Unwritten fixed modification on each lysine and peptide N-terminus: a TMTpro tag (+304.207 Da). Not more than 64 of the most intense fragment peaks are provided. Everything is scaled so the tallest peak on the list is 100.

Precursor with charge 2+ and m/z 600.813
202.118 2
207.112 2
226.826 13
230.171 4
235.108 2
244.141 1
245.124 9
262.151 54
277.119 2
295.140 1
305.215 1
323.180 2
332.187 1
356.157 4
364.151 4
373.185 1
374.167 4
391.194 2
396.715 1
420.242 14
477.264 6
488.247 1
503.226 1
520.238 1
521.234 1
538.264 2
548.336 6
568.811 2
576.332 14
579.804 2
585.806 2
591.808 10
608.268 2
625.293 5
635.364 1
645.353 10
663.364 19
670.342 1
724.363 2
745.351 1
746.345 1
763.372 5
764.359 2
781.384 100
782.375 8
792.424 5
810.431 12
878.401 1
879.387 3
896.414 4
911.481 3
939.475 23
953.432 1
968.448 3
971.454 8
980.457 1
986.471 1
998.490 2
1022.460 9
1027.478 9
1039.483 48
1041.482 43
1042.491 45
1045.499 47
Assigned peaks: y7 = 781.38, y2 = 262.15, b6 = 939.48, b4 = 663.36, b3 = 576.33, b1 = 420.24, b5 = 810.43, parent-H2O 2+ = 591.81, b4-H2O = 645.35, y2-NH3 = 245.12, b2 = 477.26, a3 = 548.34, y7-H2O = 763.37, b5-H2O = 792.42, y5 = 625.29, internal SFE = 364.15, y3-NH3 = 374.17, a6 = 911.48, y3 = 391.19, y5-NH3 = 608.27, internal SF-CO = 207.11, y6 = 724.36, internal SF = 235.11, y7-NH3 = 764.36, internal FE = 277.12, y4 = 538.26, whole tag = 305.22, y3-H2O = 373.19, y4-NH3 = 521.23, y2-H2O = 244.14, a4 = 635.36
ID: DGVSFESR (almost certain)
Formula: C45[13C]7H82N12[15N]2O18 | Intensity explained: 54% | Backbone bonds with an ion: 6 of 7 | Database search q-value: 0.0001 | Protein match: DNA topoisomerase 1 (topA, Q6MP96) | Protein positions: 221-228

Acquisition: Species of origin: Bdellovibrio bacteriovorus HD100. Conditions of this sample: strain: HD100 and K-12 MG1655; material: cell pellet; genotype: wild type; medium: Ca/HEPES buffer. The proteins had been digested by trypsin. Acquisition instrument: Orbitrap Fusion Lumos.